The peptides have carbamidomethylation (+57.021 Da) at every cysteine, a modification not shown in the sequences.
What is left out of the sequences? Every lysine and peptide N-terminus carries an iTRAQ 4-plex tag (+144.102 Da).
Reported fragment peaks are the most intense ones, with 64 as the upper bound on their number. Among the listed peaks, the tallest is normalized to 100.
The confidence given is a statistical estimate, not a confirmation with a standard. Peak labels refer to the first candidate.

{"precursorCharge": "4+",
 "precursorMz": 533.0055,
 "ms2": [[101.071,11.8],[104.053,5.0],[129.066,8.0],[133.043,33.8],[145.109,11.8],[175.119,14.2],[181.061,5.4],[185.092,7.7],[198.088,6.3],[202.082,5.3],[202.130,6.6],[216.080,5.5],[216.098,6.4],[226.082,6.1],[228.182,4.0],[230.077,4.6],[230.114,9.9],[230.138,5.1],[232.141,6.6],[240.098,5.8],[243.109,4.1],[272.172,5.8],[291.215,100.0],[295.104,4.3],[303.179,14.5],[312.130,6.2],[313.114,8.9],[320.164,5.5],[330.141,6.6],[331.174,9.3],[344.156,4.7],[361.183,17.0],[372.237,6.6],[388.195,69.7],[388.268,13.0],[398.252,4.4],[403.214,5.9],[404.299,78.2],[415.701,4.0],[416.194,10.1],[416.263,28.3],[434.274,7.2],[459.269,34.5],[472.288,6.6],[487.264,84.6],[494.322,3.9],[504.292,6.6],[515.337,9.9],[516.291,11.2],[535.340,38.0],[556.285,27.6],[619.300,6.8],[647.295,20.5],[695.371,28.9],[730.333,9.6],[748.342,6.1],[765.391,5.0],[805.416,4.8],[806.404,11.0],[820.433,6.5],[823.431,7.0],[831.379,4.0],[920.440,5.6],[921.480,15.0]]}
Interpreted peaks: y1 +K 291.22, y2 +L 404.30, y3 +M 535.34, y4 +C 695.37, y5 +Q 823.43, b1 +G 202.13, b2 +E 331.17, b3 +G 388.20, b4 +V 487.26, b5 +C 647.30, b6 +T 748.34, y5-NH3 806.40, b6-H2O 730.33, b7-H2O 831.38, a2 303.18, a4 459.27, a5 619.30, internal-SQ-H2O 198.09, internal-NS 202.08, internal-SQ 216.10, internal-TQ 230.11, internal-QN 243.11, internal-QNS-H2O 312.13, internal-QNS 330.14, internal-TQN 344.16, imm(Q) 101.07, imm(M) 104.05, imm(C(cam)) 133.04, intact tag 145.11
Top candidate: GEGVCTTQNSQQCMLK (confidence 99%)
Formula: C79[13C]6H145N25[15N]2O30S3
Mass error: -1.2 ppm
Matched intensity: 68%
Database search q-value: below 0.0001
Neutral mass: 2127.993 Da
Residues the ladder does not order: T7-Q11

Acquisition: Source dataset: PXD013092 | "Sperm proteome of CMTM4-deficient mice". Sample organism: Mus musculus. Sample conditions: material: sperm; itraq mix: Cmtm4 knockout and wild type. Proteolysis was carried out with trypsin. The measurements were made on Q Exactive.